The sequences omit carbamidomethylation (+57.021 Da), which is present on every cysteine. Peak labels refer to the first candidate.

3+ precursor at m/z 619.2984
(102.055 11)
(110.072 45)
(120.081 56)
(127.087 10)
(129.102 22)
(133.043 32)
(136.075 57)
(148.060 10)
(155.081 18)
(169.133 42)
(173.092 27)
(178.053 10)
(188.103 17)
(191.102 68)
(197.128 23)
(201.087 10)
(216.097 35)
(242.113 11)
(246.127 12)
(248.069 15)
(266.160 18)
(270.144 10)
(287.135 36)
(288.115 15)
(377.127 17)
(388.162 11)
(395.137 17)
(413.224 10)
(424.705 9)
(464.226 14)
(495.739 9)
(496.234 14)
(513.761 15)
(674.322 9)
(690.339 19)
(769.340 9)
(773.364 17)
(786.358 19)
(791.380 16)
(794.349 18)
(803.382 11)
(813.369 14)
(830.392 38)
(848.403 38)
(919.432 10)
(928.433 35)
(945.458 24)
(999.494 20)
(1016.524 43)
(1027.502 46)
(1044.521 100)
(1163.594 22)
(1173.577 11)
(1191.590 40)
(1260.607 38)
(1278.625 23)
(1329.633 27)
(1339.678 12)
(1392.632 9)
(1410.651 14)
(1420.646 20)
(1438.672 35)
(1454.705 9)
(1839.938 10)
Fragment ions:
191.102: y2 +TA
266.160: b2 +HK
413.224: b3 +F
690.339: b5 +YN
791.380: b6 +T
848.403: b7 +G
424.705: b7(2+)
945.458: b8 +P
1044.521: b9 +V
1191.590: b10 +F
1278.625: b11 +S
173.092: y2-18
287.135: y3-18
288.115: y3-17
794.349: y7-18
773.364: b6-18
830.392: b7-18
928.433: b8-17
464.226: b8-18(2+)
1027.502: b9-17
513.761: b9-18(2+)
1173.577: b10-18
1260.607: b11-18
1420.646: b12-18
1016.524: a9
1163.594: a10
127.087: internal GP-28
155.081: internal GP
169.133: internal PV-28
188.103: internal NT-28
197.128: internal PV
216.097: internal NT
248.069: internal SC
377.127: internal FSC-18
388.162: internal CLN
395.137: internal FSC
110.072: imm H
120.081: imm F
133.043: imm C(cam)
136.075: imm Y
Likeliest peptide: HKFYNTGPVFSCLNTA
Confidence in the match: 0.99
Molecular formula: C84H122N22O24S; Theoretical neutral mass: 1854.8723 Da; Mass error: +0.6 ppm; Backbone bonds with an ion: 10 of 15; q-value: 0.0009; Neutral mass: 1854.873 Da

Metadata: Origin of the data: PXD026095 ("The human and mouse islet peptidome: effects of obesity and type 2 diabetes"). Species in the dataset: Homo sapiens and Mus musculus. The samples were not digested with a protease. The mass spectrometer was Q Exactive.